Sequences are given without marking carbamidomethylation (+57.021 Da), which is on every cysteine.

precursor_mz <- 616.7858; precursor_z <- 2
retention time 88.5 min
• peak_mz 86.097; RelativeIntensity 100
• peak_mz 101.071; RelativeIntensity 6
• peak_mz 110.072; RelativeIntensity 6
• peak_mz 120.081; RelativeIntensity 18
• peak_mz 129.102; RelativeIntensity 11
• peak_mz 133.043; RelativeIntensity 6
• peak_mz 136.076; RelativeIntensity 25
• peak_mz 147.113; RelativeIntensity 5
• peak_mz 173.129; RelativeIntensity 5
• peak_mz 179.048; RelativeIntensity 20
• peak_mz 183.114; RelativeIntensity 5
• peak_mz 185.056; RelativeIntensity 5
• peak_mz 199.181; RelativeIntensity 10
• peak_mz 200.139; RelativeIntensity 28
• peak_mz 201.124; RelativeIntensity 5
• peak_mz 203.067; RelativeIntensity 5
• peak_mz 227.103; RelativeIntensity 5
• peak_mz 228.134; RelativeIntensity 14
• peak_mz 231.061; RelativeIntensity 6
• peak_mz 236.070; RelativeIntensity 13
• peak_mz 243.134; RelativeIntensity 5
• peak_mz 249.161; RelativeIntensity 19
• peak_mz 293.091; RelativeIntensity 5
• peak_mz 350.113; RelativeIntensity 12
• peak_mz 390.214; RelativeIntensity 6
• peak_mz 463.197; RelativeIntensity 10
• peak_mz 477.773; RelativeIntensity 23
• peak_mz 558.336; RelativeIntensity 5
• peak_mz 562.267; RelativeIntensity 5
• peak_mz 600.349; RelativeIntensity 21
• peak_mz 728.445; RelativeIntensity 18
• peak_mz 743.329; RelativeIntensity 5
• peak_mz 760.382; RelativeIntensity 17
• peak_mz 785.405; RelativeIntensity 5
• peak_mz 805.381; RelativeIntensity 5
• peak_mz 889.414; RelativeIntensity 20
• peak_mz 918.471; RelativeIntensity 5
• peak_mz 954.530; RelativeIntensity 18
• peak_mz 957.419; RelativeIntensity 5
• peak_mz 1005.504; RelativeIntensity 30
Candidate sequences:
1. DDIECPLGWK, 99%
Modifications: only the fixed ones
Formula: C54H81N13O18S
Calculated mass: 1231.5543 Da
Cleavages seen: 5 of 9
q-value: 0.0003
Protein match: Dysferlin (Dysf, Q9ESD7)
Residues: 994-1003
Taxon: Mus musculus
Measured neutral mass: 1231.557 Da
Order not shown by the fragments: I3-E4, P6-L7, G8-W9
Assignments:
• peak_mz 86.097; RelativeIntensity 100; label imm L/I
• peak_mz 101.071; RelativeIntensity 6; label ?
• peak_mz 110.072; RelativeIntensity 6; label ?
• peak_mz 120.081; RelativeIntensity 18; label ?
• peak_mz 129.102; RelativeIntensity 11; label y1-H2O
• peak_mz 133.043; RelativeIntensity 6; label imm C(cam)
• peak_mz 136.076; RelativeIntensity 25; label ?
• peak_mz 147.113; RelativeIntensity 5; label y1
• peak_mz 173.129; RelativeIntensity 5; label ?
• peak_mz 179.048; RelativeIntensity 20; label ?
• peak_mz 183.114; RelativeIntensity 5; label ?
• peak_mz 185.056; RelativeIntensity 5; label ?
• peak_mz 199.181; RelativeIntensity 10; label ?
• peak_mz 200.139; RelativeIntensity 28; label ?
• peak_mz 201.124; RelativeIntensity 5; label ?
• peak_mz 203.067; RelativeIntensity 5; label a2
• peak_mz 227.103; RelativeIntensity 5; label ?
• peak_mz 228.134; RelativeIntensity 14; label ?
• peak_mz 231.061; RelativeIntensity 6; label b2
• peak_mz 236.070; RelativeIntensity 13; label ?
• peak_mz 243.134; RelativeIntensity 5; label ?
• peak_mz 249.161; RelativeIntensity 19; label ?
• peak_mz 293.091; RelativeIntensity 5; label ?
• peak_mz 350.113; RelativeIntensity 12; label ?
• peak_mz 390.214; RelativeIntensity 6; label y3
• peak_mz 463.197; RelativeIntensity 10; label ?
• peak_mz 477.773; RelativeIntensity 23; label ?
• peak_mz 558.336; RelativeIntensity 5; label ?
• peak_mz 562.267; RelativeIntensity 5; label ?
• peak_mz 600.349; RelativeIntensity 21; label y5
• peak_mz 728.445; RelativeIntensity 18; label ?
• peak_mz 743.329; RelativeIntensity 5; label ?
• peak_mz 760.382; RelativeIntensity 17; label y6
• peak_mz 785.405; RelativeIntensity 5; label ?
• peak_mz 805.381; RelativeIntensity 5; label ?
• peak_mz 889.414; RelativeIntensity 20; label ?
• peak_mz 918.471; RelativeIntensity 5; label ?
• peak_mz 954.530; RelativeIntensity 18; label ?
• peak_mz 957.419; RelativeIntensity 5; label ?
• peak_mz 1005.504; RelativeIntensity 30; label ?

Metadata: Sampled organism(s): Mus musculus. Sample conditions: strain: EMT6; tumor type: breast cancer; extract: membrane-enriched fraction. Proteolytic enzyme: trypsin. Fragmentation was carried out by HCD, with Q Exactive as the instrument.